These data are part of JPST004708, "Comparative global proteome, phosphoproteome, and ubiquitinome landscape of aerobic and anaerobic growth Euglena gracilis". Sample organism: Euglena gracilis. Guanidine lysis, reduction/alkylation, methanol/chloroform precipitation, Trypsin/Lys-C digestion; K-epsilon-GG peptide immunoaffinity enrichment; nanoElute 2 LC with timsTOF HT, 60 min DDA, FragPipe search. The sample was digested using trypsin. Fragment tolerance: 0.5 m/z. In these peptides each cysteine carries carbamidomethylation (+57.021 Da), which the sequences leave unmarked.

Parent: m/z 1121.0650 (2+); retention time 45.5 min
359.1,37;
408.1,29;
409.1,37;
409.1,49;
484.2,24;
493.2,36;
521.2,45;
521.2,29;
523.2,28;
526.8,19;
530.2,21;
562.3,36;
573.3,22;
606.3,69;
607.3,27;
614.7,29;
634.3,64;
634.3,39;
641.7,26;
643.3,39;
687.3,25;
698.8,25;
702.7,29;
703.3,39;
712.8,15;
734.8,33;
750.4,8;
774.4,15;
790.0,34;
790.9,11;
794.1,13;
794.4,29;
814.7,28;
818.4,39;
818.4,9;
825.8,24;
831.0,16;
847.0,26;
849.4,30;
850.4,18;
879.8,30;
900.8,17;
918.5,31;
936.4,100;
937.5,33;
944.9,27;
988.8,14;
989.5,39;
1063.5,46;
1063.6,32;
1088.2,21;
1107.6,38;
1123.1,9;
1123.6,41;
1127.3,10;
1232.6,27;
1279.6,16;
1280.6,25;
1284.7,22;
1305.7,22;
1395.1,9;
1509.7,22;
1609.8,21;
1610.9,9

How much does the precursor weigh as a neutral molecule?
Using (m/z − 1.00728) × 2, the mass is 2240.115 Da.

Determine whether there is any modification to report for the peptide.
Yes. Modification(s): a diglycine remnant of ubiquitin on K11.

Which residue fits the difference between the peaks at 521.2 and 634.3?
The gap equals 113.1 and corresponds to leucine or isoleucine (L/I), which has a residue mass of 113.1.

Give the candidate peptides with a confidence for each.
MFEIISAAVTK(+114.04)SDLQSCVK (very high)

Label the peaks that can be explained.
408.1 [b3] | 493.2 [y4] | 521.2 [b4] | 606.3 [a5] | 634.3 [b5] | 703.3 [b6-H2O] | 774.4 [b7-H2O] | 849.4 [y7] | 850.4 [y7 13C] | 936.4 [y8] | 937.5 [y8 13C] | 1063.5 [b10] | 1279.6 [y10] | 1305.7 [b11]